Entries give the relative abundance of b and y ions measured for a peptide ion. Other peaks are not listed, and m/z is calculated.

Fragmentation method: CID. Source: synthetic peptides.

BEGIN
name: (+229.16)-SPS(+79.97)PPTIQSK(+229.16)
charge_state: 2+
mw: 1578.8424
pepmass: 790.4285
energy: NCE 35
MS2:
317.202 | 800 [b_1]
376.276 | 400 [y_1]
414.255 | 300 [b_2]
463.308 | 400 [y_2]
581.253 | 500 [b_3]
583.805 | 500 [y_8²⁺]
591.366 | 400 [y_3]
632.331 | 100 [y_9²⁺]
678.306 | 100 [b_4]
704.450 | 300 [y_4]
775.359 | 300 [b_5]
805.498 | 200 [y_5]
902.551 | 100 [y_6]
999.604 | 9999 [y_7]
1117.549 | 100 [b_8]
1166.602 | 300 [y_8]
1263.655 | 900 [y_9]
END

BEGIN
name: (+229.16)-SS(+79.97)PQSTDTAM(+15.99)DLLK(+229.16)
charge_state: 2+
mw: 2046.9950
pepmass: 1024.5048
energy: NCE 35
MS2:
317.202 | 400 [b_1]
376.276 | 3501 [y_1]
484.201 | 3100 [b_2]
489.360 | 1300 [y_2]
576.313 | 200 [y_8²⁺]
581.253 | 100 [b_3]
602.444 | 6098 [y_3]
626.836 | 100 [y_9²⁺]
670.352 | 200 [y_10²⁺]
709.312 | 1800 [b_4]
717.471 | 1300 [y_4]
734.382 | 300 [y_11²⁺]
782.908 | 400 [y_12²⁺]
796.344 | 500 [b_5]
864.506 | 1000 [y_5]
866.407 | 600 [y_13²⁺]
897.392 | 1000 [b_6]
935.543 | 9999 [y_6]
1012.419 | 1700 [b_7]
1036.591 | 3200 [y_7]
1113.466 | 300 [b_8]
1151.618 | 1200 [y_8]
1184.503 | 400 [b_9]
1252.666 | 1300 [y_9]
1331.539 | 800 [b_10]
1339.698 | 1600 [y_10]
1446.566 | 1899 [b_11]
1467.756 | 200 [y_11]
1559.650 | 300 [b_12]
1564.809 | 7699 [y_12]
1672.734 | 1000 [b_13]
1731.807 | 200 [y_13]
END

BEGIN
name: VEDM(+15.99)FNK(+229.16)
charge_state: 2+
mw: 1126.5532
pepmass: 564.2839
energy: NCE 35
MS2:
229.118 | 800 [b_2]
344.145 | 1100 [b_3]
376.276 | 5000 [y_1]
392.715 | 1300 [y_4²⁺]
450.228 | 6000 [y_5²⁺]
490.319 | 9999 [y_2]
491.181 | 4399 [b_4]
514.750 | 1300 [y_6²⁺]
637.387 | 8300 [y_3]
638.249 | 4899 [b_5]
752.292 | 1500 [b_6]
784.422 | 1600 [y_4]
899.449 | 3300 [y_5]
END

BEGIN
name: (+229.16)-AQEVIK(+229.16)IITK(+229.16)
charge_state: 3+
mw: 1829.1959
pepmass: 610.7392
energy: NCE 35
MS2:
301.207 | 1500 [b_1]
376.276 | 3701 [y_1]
429.266 | 900 [b_2]
477.323 | 4199 [y_2]
530.878 | 3999 [y_5²⁺]
558.308 | 3701 [b_3]
564.363 | 9999 [b_6²⁺]
587.420 | 2600 [y_6²⁺]
590.407 | 5297 [y_3]
620.905 | 6098 [b_7²⁺]
636.955 | 2600 [y_7²⁺]
657.377 | 2199 [b_4]
677.447 | 6000 [b_8²⁺]
701.476 | 1600 [y_8²⁺]
703.492 | 3401 [y_4]
727.971 | 1999 [b_9²⁺]
765.505 | 3401 [y_9²⁺]
770.461 | 1500 [b_5]
1060.749 | 400 [y_5]
1127.719 | 200 [b_6]
1173.833 | 100 [y_6]
1240.803 | 200 [b_7]
1353.887 | 300 [b_8]
END

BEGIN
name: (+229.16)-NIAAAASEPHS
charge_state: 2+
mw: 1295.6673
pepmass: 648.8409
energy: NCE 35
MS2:
243.109 | 700 [y_2]
340.162 | 5898 [y_3]
344.213 | 500 [b_1]
457.297 | 700 [b_2]
469.204 | 200 [y_4]
528.334 | 900 [b_3]
556.236 | 1000 [y_5]
596.320 | 8100 [b_10²⁺]
599.371 | 1100 [b_4]
627.273 | 900 [y_6]
670.409 | 1300 [b_5]
698.310 | 400 [y_7]
741.446 | 1700 [b_6]
769.348 | 300 [y_8]
828.478 | 1100 [b_7]
840.385 | 400 [y_9]
957.520 | 9999 [b_8]
1054.573 | 200 [b_9]
END

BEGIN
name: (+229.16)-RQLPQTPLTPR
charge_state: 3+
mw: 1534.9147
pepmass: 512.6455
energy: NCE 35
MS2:
175.119 | 789 [y_1]
243.655 | 789 [y_4²⁺]
257.669 | 1053 [b_2²⁺]
272.172 | 789 [y_2]
292.182 | 1316 [y_5²⁺]
314.211 | 789 [b_3²⁺]
362.737 | 1053 [b_4²⁺]
373.219 | 789 [y_3]
386.271 | 526 [b_1]
426.766 | 4211 [b_5²⁺]
455.261 | 3420 [y_8²⁺]
477.290 | 4736 [b_6²⁺]
486.303 | 1842 [y_4]
525.817 | 526 [b_7²⁺]
582.359 | 3156 [b_8²⁺]
583.356 | 9999 [y_5]
627.414 | 789 [b_3]
632.882 | 5527 [b_9²⁺]
681.409 | 1316 [b_10²⁺]
684.404 | 2368 [y_6]
812.462 | 526 [y_7]
852.525 | 526 [b_5]
909.515 | 1316 [y_8]
953.573 | 526 [b_6]
END

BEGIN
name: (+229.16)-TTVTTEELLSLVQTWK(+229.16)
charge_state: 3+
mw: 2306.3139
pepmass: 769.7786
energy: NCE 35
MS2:
376.276 | 5089 [y_1]
502.311 | 176 [y_6²⁺]
531.334 | 351 [b_3]
545.827 | 526 [y_7²⁺]
562.355 | 9999 [y_2]
602.369 | 176 [y_8²⁺]
632.382 | 176 [b_4]
658.911 | 351 [y_9²⁺]
663.403 | 3509 [y_3]
723.432 | 702 [y_10²⁺]
733.429 | 877 [b_5]
787.953 | 702 [y_11²⁺]
791.461 | 4211 [y_4]
862.472 | 351 [b_6]
890.530 | 2984 [y_5]
991.515 | 1228 [b_7]
1003.614 | 351 [y_6]
1090.646 | 351 [y_7]
1104.599 | 351 [b_8]
1217.683 | 351 [b_9]
1417.799 | 176 [b_11]
1516.867 | 526 [b_12]
END

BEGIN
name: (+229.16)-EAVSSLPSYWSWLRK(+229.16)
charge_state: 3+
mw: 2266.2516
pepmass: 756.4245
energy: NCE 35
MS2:
359.213 | 2439 [b_1]
376.276 | 4145 [y_1]
430.250 | 2195 [b_2]
459.790 | 244 [y_5²⁺]
529.318 | 2683 [b_3]
532.377 | 488 [y_2]
552.829 | 1219 [y_6²⁺]
616.350 | 1219 [b_4]
634.361 | 732 [y_7²⁺]
645.461 | 732 [y_3]
677.877 | 975 [y_8²⁺]
703.382 | 3659 [b_5]
726.404 | 5854 [y_9²⁺]
782.945 | 1463 [y_10²⁺]
816.466 | 3171 [b_6]
826.462 | 1708 [y_11²⁺]
831.540 | 488 [y_4]
869.978 | 3901 [y_12²⁺]
913.519 | 488 [b_7]
918.572 | 975 [y_5]
919.512 | 3171 [y_13²⁺]
946.499 | 2439 [b_14²⁺]
955.030 | 9999 [y_14²⁺]
1000.551 | 488 [b_8]
1104.652 | 732 [y_6]
1163.615 | 975 [b_9]
1349.694 | 244 [b_10]
1354.747 | 2439 [y_8]
1436.726 | 244 [b_11]
1451.800 | 1708 [y_9]
END

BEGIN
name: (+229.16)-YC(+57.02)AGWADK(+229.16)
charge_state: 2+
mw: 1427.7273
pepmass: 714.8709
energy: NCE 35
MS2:
376.276 | 8300 [y_1]
393.234 | 1400 [b_1]
491.303 | 1200 [y_2]
553.264 | 1600 [b_2]
562.340 | 1899 [y_3]
624.301 | 1300 [b_3]
681.323 | 1400 [b_4]
748.419 | 800 [y_4]
805.441 | 2199 [y_5]
867.402 | 1700 [b_5]
876.478 | 1500 [y_6]
938.439 | 1500 [b_6]
1036.508 | 2800 [y_7]
1053.466 | 9999 [b_7]
END

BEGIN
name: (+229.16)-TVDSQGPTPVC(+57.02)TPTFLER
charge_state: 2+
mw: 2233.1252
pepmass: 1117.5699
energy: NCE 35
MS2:
331.218 | 400 [b_1]
417.246 | 300 [y_3]
430.286 | 900 [b_2]
545.313 | 9999 [b_3]
564.314 | 500 [y_4]
610.311 | 100 [y_10²⁺]
632.345 | 1300 [b_4]
665.362 | 200 [y_5]
760.404 | 3601 [b_5]
762.414 | 2600 [y_6]
817.425 | 2500 [b_6]
845.417 | 200 [y_15²⁺]
863.462 | 1400 [y_7]
914.478 | 300 [b_7]
1015.526 | 3501 [b_8]
1023.493 | 1999 [y_8]
1211.647 | 1800 [b_10]
1219.614 | 3999 [y_10]
1320.662 | 400 [y_11]
1371.678 | 600 [b_11]
1417.714 | 2099 [y_12]
1472.725 | 900 [b_12]
1474.736 | 5000 [y_13]
1602.794 | 500 [y_14]
1670.826 | 300 [b_14]
1689.827 | 7001 [y_15]
1804.853 | 1000 [y_16]
1817.894 | 200 [b_15]
1903.922 | 500 [y_17]
1930.978 | 200 [b_16]
END